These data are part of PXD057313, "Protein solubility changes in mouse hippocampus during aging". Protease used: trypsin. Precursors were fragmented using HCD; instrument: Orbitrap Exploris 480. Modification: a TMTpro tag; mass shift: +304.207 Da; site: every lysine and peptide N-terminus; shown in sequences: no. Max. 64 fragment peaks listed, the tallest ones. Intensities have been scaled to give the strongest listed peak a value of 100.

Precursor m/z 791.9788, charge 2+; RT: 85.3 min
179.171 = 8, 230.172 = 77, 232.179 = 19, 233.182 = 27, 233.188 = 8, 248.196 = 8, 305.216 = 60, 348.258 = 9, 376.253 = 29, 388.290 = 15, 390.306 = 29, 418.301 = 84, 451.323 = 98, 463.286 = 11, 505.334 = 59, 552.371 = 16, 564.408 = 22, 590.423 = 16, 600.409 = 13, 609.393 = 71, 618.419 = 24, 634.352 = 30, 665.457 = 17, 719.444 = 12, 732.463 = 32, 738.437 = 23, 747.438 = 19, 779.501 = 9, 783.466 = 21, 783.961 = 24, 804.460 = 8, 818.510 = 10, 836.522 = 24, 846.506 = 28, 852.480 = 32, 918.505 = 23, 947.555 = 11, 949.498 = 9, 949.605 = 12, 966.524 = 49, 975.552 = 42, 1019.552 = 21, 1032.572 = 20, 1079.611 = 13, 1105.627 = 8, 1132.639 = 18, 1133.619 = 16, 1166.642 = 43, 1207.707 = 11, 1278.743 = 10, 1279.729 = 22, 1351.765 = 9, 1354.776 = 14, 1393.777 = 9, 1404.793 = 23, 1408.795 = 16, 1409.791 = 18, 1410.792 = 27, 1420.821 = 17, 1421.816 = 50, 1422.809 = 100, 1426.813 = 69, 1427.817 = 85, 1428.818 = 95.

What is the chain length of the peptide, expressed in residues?
Number of residues: 10.

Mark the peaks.
305.216 is intact tag | 348.258 is a1 | 376.253 is b1 | 451.323 is y1 | 463.286 is b2 | 564.408 is y2 | 634.352 is b4 | 665.457 is y3 | 719.444 is a5 | 747.438 is b5 | 779.501 is y4 | 783.466 is parent-NH3++ | 783.961 is parent-NH3++ isotope | 804.460 is b6 | 818.510 is y5-H2O | 836.522 is y5 | 918.505 is b7 | 949.605 is y6 | 1019.552 is b8 | 1132.639 is b9 | 1207.707 is y9

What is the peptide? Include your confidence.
{"ASGNLGNTLK": 0.99}